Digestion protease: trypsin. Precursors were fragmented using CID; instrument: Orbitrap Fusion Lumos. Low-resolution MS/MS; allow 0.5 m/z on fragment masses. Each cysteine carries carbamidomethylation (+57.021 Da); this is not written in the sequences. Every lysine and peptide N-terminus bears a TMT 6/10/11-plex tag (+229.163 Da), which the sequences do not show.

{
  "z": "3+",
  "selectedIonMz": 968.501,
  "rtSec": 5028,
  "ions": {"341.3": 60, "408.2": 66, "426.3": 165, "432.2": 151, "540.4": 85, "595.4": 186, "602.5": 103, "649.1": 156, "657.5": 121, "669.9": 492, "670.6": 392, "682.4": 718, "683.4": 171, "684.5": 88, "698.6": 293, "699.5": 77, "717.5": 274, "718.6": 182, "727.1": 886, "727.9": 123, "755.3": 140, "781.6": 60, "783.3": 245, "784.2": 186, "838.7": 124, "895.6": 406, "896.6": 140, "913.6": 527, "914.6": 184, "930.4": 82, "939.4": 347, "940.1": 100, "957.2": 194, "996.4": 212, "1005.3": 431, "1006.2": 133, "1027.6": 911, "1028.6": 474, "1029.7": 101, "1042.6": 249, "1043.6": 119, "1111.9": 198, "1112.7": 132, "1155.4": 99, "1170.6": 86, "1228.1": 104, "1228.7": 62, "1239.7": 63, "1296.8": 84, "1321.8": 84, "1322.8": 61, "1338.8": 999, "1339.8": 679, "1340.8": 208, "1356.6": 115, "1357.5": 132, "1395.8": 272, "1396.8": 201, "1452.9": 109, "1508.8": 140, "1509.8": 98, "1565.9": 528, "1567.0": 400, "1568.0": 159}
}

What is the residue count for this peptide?
Its length is 27 residues.

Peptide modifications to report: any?
None.

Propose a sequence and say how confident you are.
GPAFDPVNPDGVGLPAQFGGVSYGTVR - high, 99%

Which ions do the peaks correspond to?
{"y4": 432.2, "y5": 595.4, "b4": 602.5, "b11++": 649.1, "y13++": 669.9, "y6": 682.4, "y6 isotope": 683.4, "b12++": 698.6, "b5 or y14-H2O++": 717.5, "b13++": 727.1, "y15++": 755.3, "y7": 781.6, "y8": 838.7, "y9": 895.6, "y9 isotope": 896.6, "b7": 913.6, "b7 isotope": 914.6, "y19++": 939.4, "b18++": 1005.3, "b8": 1027.6, "b8 isotope": 1028.6, "y10": 1042.6, "y10 isotope": 1043.6, "b21++": 1111.9, "b22++": 1155.4, "y11": 1170.6, "b10": 1239.7, "b11": 1296.8, "y13": 1338.8, "y13 isotope": 1339.8, "b12": 1395.8, "b12 isotope": 1396.8, "b13": 1452.9, "y15": 1508.8, "y15 isotope": 1509.8, "b14": 1565.9, "b14 isotope": 1567.0}

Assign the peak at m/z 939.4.
The peak at m/z 939.4 is assigned to y19++, which represents the last 19 residues (PDGVGLPAQFGGVSYGTVR), charge 2+.

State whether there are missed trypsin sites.
Count: 0.

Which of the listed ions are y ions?
y4, y5, y6, y7, y8, y9, y10, y11, y13, y15 and y19.

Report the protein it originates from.
Probable porin major outer membrane protein (Synpcc7942_1635, Q31MQ4), residues 377 to 403; it is shared, with other genes numbering 1.